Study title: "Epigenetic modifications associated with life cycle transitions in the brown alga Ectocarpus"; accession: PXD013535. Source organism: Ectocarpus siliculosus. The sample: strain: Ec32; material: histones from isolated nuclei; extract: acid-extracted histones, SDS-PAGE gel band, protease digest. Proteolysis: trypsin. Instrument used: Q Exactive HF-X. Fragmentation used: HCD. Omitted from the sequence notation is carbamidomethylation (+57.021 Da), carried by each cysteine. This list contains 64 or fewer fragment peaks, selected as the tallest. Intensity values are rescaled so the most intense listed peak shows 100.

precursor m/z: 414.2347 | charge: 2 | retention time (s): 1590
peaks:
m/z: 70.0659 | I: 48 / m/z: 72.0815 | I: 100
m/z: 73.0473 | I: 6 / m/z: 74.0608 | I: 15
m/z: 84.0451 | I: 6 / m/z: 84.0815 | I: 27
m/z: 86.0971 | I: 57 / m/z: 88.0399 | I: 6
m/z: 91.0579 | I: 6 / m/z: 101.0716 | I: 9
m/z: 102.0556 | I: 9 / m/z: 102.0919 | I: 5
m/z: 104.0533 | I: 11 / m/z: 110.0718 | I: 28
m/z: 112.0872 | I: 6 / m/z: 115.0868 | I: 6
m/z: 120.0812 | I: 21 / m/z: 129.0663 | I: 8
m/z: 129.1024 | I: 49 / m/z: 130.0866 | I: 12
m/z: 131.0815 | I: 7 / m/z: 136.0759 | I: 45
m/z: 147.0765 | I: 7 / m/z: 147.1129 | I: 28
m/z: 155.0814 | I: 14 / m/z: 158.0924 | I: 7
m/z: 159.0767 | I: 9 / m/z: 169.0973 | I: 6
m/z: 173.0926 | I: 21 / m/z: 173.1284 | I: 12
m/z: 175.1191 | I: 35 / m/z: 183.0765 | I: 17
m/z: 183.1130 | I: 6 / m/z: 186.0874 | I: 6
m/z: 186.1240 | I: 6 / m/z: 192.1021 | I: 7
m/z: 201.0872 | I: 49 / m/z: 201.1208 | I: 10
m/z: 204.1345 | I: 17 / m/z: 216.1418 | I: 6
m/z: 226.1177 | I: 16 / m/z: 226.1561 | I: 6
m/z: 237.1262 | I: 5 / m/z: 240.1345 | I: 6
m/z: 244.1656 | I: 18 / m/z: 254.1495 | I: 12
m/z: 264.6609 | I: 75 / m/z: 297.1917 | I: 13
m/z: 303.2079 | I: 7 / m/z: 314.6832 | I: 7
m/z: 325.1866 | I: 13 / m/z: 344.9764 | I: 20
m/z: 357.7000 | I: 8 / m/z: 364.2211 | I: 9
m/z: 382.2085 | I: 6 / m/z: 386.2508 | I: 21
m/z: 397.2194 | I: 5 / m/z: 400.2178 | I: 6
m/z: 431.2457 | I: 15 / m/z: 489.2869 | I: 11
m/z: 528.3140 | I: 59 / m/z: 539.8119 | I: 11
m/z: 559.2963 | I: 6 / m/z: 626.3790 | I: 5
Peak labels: [(147.1129, "y1"), (204.1345, "y2"), (528.3140, "y6"), (264.6609, "y6 2+"), (201.0872, "b2"), (129.1024, "y1-H2O"), (130.0866, "y1-NH3"), (186.1240, "y2-H2O"), (183.0765, "b2-H2O"), (102.0556, "a1"), (173.0926, "a2"), (226.1177, "PGA internal"), (254.1495, "VPG internal"), (325.1866, "AVPG internal"), (382.2085, "PGAVG internal"), (70.0659, "imm(P)"), (72.0815, "imm(V)"), (84.0451, "imm(E-H2O)"), (84.0815, "imm(K-NH3)")]
Assignment: EAVPGAVGK, probability 99%
Mods: none | Monoisotopic mass: 826.4549 Da | Explained intensity: 51% | Cleavages seen: 4 of 8 | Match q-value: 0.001 | Organism: Ectocarpus siliculosus | Precursor neutral mass: 826.455 Da